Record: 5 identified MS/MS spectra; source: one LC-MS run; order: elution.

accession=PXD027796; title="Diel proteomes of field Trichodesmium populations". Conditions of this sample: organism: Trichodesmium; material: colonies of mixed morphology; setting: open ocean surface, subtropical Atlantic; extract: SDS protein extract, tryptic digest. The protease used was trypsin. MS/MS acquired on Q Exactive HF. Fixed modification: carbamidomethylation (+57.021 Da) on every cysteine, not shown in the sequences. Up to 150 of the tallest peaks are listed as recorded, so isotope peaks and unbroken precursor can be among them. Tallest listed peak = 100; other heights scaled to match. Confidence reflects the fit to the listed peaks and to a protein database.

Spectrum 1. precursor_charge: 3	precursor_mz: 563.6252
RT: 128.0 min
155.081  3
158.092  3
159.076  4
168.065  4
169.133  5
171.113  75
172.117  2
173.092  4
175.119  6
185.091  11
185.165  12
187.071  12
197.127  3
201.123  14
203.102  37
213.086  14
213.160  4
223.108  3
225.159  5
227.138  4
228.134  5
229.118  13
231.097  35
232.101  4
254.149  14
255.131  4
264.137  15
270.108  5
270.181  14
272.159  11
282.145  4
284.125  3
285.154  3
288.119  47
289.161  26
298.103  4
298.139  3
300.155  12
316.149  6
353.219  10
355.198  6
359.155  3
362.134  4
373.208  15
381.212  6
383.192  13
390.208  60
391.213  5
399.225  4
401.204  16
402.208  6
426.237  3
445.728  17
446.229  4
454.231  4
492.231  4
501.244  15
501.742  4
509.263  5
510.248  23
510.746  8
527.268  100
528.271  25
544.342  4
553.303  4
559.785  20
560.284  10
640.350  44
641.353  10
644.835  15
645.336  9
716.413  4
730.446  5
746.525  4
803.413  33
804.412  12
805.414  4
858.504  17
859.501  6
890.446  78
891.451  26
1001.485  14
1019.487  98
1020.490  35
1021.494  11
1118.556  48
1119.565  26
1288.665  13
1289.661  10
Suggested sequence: VATEGLVESYIHTGGR
Confidence: firm, 99%
Mods: none
Explained intensity: 90%
Precursor neutral mass: 1687.854 Da
Peak annotations:
- 155.081: internal AT-H2O
- 158.092: y1-NH3
- 159.076: internal TG
- 171.113: b2
- 172.117: b2 isotope
- 173.092: internal AT
- 175.119: y1
- 185.165: internal LV-CO
- 187.071: internal EG
- 201.123: internal VE-CO
- 203.102: internal TE-CO
- 213.086: internal TE-H2O
- 213.160: internal LV
- 229.118: internal VE
- 231.097: internal TE
- 232.101: internal TE isotope
- 254.149: b3-H2O
- 255.131: y5-H2O(2+)
- 264.137: y5(2+)
- 270.108: internal TEG-H2O
- 270.181: internal GLV
- 272.159: b3
- 282.145: internal EGL-H2O
- 288.119: internal TEG
- 289.161: y3
- 298.139: internal VES-H2O
- 300.155: internal EGL
- 316.149: internal VES
- 359.155: internal ATEG
- 373.208: a4
- 383.192: b4-H2O
- 390.208: y4
- 391.213: y4 isotope
- 399.225: internal EGLV
- 401.204: b4
- 402.208: b4 isotope
- 445.728: y8(2+)
- 446.229: y8(2+) isotope
- 501.244: y9-H2O(2+)
- 501.742: y9-H2O(2+) isotope
- 510.248: y9(2+)
- 510.746: y9(2+) isotope
- 527.268: y5
- 528.271: y5 isotope
- 559.785: y10(2+)
- 560.284: y10(2+) isotope
- 640.350: y6
- 641.353: y6 isotope
- 644.835: y12(2+)
- 645.336: y12(2+) isotope
- 803.413: y7
- 804.412: y7 isotope
- 805.414: y7 2nd isotope
- 890.446: y8
- 891.451: y8 isotope
- 1001.485: y9-H2O
- 1019.487: y9
- 1020.490: y9 isotope
- 1021.494: y9 2nd isotope
- 1118.556: y10
- 1119.565: y10 isotope
- 1288.665: y12
- 1289.661: y12 isotope

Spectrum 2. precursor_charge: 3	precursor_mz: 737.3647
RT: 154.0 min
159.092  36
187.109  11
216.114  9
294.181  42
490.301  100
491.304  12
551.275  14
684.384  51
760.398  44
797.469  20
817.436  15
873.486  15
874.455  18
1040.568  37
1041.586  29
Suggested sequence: VGPM[Oxidation]NNGDGLAQGWLGHPVFK
Confidence: good, 90%
Mods: oxidation on M4
Explained intensity: 66%
Precursor neutral mass: 2209.072 Da
Peak annotations:
- 159.092: imm W
- 294.181: y2
- 490.301: y4
- 491.304: y4 isotope
- 684.384: y6
- 797.469: y7
- 1040.568: y9

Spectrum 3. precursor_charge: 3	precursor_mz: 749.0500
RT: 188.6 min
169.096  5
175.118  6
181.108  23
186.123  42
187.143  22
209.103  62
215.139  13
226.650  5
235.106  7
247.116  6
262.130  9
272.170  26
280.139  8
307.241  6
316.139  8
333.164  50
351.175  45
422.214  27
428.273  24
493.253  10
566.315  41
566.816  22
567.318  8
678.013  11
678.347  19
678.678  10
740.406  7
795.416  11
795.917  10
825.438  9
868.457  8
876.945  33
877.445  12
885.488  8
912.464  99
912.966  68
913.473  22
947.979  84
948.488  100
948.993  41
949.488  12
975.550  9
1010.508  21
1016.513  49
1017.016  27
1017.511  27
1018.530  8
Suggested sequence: NVHAAYTLEDFVQSLERPR
Confidence: firm, 99%
Mods: none
Explained intensity: 93%
Precursor neutral mass: 2244.128 Da
Peak annotations:
- 175.118: y1
- 181.108: internal HA-CO
- 186.123: a2
- 187.143: internal TL-CO
- 209.103: internal HA
- 215.139: internal TL
- 235.106: internal AY
- 272.170: y2
- 280.139: internal HAA
- 333.164: b3-H2O
- 351.175: b3
- 422.214: b4
- 428.273: y3
- 493.253: b5
- 566.315: y9(2+)
- 566.816: y9(2+) isotope
- 567.318: y9(2+) 2nd isotope
- 678.013: y17(3+)
- 678.347: y17(3+) isotope
- 678.678: y17(3+) 2nd isotope
- 740.406: y6-NH3
- 795.416: y13(2+)
- 795.917: y13(2+) isotope
- 868.457: y7-NH3
- 876.945: y14(2+)
- 877.445: y14(2+) isotope
- 885.488: y7
- 912.464: y15(2+)
- 912.966: y15(2+) isotope
- 913.473: y15(2+) 2nd isotope
- 947.979: y16(2+)
- 948.488: y16(2+) isotope
- 948.993: y16(2+) 2nd isotope
- 949.488: y16(2+) 3rd isotope
- 1016.513: y17(2+)
- 1017.016: y17(2+) isotope
- 1017.511: y17(2+) 2nd isotope

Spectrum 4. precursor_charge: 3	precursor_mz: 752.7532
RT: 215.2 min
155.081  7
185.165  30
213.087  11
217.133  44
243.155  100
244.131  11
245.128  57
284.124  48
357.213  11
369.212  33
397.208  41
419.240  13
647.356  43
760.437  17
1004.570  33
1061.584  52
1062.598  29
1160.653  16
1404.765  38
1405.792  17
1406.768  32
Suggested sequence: IVSGVPDAIPFVGPFIVELMR
Confidence: good, 90%
Mods: none
Explained intensity: 52%
Precursor neutral mass: 2255.238 Da
Peak annotations:
- 185.165: a2
- 244.131: internal VSG
- 284.124: internal PDA
- 357.213: b4
- 397.208: internal PDAI
- 419.240: y3
- 647.356: y5
- 760.437: y6
- 1004.570: y8
- 1061.584: y9
- 1160.653: y10
- 1404.765: y12

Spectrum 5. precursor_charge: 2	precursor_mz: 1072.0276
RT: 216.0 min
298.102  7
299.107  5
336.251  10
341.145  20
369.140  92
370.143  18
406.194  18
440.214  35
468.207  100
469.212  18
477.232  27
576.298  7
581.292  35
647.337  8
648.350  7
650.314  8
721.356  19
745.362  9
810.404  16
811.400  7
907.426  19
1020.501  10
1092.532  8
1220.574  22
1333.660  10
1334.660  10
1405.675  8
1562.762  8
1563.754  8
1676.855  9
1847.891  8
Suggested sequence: [Gln->pyro-Glu]-QADAVLSAALEAIMEAVASGDK
Confidence: firm, 99%
Mods: cyclisation to pyroglutamate on the N-terminus
Explained intensity: 88%
Precursor neutral mass: 2142.041 Da
Peak annotations:
- 298.102: b3
- 341.145: a4
- 369.140: b4
- 370.143: b4 isotope
- 406.194: y4
- 440.214: a5
- 468.207: b5
- 469.212: b5 isotope
- 477.232: y5
- 576.298: y6
- 581.292: b6
- 647.337: y7
- 650.314: b7-H2O
- 721.356: b8-H2O
- 810.404: b9
- 907.426: y9
- 1020.501: y10
- 1220.574: y12
- 1333.660: y13
- 1334.660: y13 isotope
- 1562.762: y16
- 1563.754: y16 isotope